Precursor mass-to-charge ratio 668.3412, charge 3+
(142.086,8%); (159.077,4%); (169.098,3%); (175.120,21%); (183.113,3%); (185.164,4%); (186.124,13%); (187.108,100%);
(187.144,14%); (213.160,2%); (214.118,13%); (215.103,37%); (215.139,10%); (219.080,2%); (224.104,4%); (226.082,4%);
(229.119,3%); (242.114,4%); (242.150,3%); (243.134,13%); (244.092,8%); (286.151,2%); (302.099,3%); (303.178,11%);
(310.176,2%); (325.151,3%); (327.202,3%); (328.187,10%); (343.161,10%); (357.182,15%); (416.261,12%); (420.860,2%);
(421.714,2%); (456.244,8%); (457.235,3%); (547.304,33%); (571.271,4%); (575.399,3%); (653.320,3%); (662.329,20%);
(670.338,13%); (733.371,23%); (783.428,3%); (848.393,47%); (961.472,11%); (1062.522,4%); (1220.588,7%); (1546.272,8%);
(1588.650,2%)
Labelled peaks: 159.077: int(GT); 175.120: y1+; 185.164: int(VL-CO); 186.124: int(NV-CO); 187.108: a2+; 187.144: int(TL-CO); 213.160: int(VL); 214.118: int(NV); 215.103: b2+; 215.139: int(TL); 226.082: int(EN-H2O); 229.119: int(LD); 242.150: int(LQ); 243.134: int(LE); 244.092: int(EN); 286.151: y2-NH3+; 302.099: int(DAD); 303.178: y2+; 310.176: b3-H2O+; 325.151: int(ENV-H2O); 327.202: int(NVI); 328.187: b3+; 343.161: int(ENV); 416.261: y3+; 456.244: int(VLEN); 457.235: b4+; 547.304: y4+; 571.271: b5+; 653.320: b6-NH3+; 662.329: y5+; 670.338: b6+; 733.371: y6+; 783.428: b7+; 848.393: y7+; 961.472: y8+; 1062.522: y9+; 1220.588: y11+
ID: DVLENVIGTTLDADMLQR - 99%
Error: -1.2 ppm; Matched intensity: 90%; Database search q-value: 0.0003; Protein match: Uncharacterized protein (SMACR_00597, A0A8S8ZP25); Position in protein: 770-787; Taxon: Sordaria macrospora; Precursor neutral mass: 2002.002 Da

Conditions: The sample analysed here came from Sordaria macrospora. Mycelium grown 3 days in BMM, biotin pulse; lysis, Strep-Tactin affinity capture of biotinylated proteins, SDS-PAGE, in-gel trypsin digestion, C18 StageTips; nanoLC C18 on Q Exactive HF, data-dependent top10 HCD; MaxQuant LFQ. Sample details: material: mycelium, biotin affinity-enriched proteins; medium: Biomalt maize medium. Peptides were generated by digestion with trypsin. For these measurements the instrument was Q Exactive HF. Charge deconvolution was applied to those fragments whose charge was readable.